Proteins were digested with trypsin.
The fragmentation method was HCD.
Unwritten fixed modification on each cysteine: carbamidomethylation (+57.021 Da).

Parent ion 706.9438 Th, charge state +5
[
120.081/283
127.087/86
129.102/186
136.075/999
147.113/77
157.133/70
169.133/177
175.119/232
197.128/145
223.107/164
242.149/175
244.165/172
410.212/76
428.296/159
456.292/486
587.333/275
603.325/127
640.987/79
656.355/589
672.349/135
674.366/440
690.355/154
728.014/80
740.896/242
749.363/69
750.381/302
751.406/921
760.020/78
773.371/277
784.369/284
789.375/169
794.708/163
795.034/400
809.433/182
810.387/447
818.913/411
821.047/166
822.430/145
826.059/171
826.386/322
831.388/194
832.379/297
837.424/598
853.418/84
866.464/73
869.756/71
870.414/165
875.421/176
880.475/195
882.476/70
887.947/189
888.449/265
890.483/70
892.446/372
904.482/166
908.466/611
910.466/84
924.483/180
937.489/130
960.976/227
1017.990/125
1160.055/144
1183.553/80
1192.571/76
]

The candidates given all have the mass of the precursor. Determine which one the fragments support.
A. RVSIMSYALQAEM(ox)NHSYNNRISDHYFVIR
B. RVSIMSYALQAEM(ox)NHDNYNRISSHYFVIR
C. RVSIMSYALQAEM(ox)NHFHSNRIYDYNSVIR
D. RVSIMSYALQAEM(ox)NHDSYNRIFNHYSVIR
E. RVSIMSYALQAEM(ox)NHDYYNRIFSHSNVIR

C, peptide RVSIMSYALQAEM(ox)NHFHSNRIYDYNSVIR.

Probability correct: 0.99
Explained peaks:
mz,ion
175.119,y1
751.406,y6
750.381,y12^2
818.913,y13^2
892.446,y14^2
960.976,y15^2
640.987,y15^3
1017.990,y16^2
728.014,y17^3
794.708,y19^3
456.292,b4
587.333,b5
674.366,b6
837.424,b7
908.466,b8
120.081,b2-NH3^2
656.355,b6-H2O
410.212,b7-H2O^2
428.296,a4
809.433,a7
880.475,a8
242.149,internal LQ
136.075,immonium Y